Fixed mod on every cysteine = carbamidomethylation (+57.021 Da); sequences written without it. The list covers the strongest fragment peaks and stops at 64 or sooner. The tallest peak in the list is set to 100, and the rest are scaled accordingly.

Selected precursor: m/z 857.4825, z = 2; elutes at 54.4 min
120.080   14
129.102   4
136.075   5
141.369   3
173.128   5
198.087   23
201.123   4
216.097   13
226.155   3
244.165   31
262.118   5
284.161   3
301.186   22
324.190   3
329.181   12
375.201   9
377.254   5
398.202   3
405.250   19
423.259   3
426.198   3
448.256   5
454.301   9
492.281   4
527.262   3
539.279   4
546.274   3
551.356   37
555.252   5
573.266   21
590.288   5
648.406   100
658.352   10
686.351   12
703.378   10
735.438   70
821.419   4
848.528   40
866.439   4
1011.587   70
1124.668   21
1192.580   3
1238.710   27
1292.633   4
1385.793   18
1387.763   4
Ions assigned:
120.08: immonium F
129.10: y1-H2O
136.08: immonium Y
173.13: internal-IS-CO
198.09: b3-H2O
201.12: internal-IS
216.10: b3
226.16: y2-H2O
244.17: y2
262.12: internal-FN
301.19: a4
329.18: b4
375.20: internal-LFN
405.25: internal-PPPL
454.30: y4
551.36: y5
573.27: b6-NH3
590.29: b6
648.41: y6
686.35: b7-NH3
703.38: b7
735.44: y7
848.53: y8
866.44: b8
1011.59: y9
1124.67: y10
1238.71: y11
1385.79: y12
Leading candidate: ASGLFNLYISPPPLPK
Posterior probability: 0.99
Molecular formula: C83H128N18O21 | Share of listed intensity explained: 89% | Backbone bonds with an ion: 11 of 15 | Species: Nezara viridula | Measured neutral mass: 1712.950 Da

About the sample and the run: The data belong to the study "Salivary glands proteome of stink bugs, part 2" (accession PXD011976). Sample species: Nezara viridula. Experimental condition: material: salivary glands; sex and stage: mature female; extract: soluble protein extract, trypsin digest. Digestion protease: trypsin. MS/MS acquired on Q Exactive Plus.